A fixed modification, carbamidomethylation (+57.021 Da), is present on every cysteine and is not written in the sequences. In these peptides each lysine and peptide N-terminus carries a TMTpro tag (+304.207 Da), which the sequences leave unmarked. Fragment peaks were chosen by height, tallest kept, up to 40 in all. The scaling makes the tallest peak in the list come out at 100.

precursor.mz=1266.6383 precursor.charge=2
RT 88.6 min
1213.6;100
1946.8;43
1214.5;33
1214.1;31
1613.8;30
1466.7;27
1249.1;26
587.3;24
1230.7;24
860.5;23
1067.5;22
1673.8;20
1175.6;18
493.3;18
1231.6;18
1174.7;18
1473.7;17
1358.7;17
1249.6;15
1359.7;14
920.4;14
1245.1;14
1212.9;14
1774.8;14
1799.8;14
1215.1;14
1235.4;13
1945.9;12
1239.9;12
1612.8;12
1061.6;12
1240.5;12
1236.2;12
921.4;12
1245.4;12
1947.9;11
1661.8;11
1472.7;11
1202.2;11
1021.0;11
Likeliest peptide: STPGSWFYQNSITGDVVDVR, 0.90
Chemical formula: C107[13C]7H171N27[15N]2O36
Theoretical neutral mass: 2531.2617 Da
Bond coverage: 8 of 19
From protein: Putative lipoprotein (KY5_5078, A0A291QF03)
Protein positions: 370-389
Peak assignments:
587.3 y5
860.5 y8
1174.7 y11
1612.8 y14
493.3 b2
920.4 b6
1067.5 b7
1230.7 b8
1358.7 b9
1472.7 b10
1945.9 b15
1213.6 b8-17
1231.6 b8 isotope
1359.7 b9 isotope

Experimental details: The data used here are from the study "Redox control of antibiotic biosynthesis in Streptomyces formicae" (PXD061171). Taxon: Streptomyces formicae. enzyme=trypsin. Fragmentation: CID; instrument: Orbitrap Eclipse. The fragment scans are low resolution (about ±0.5 m/z).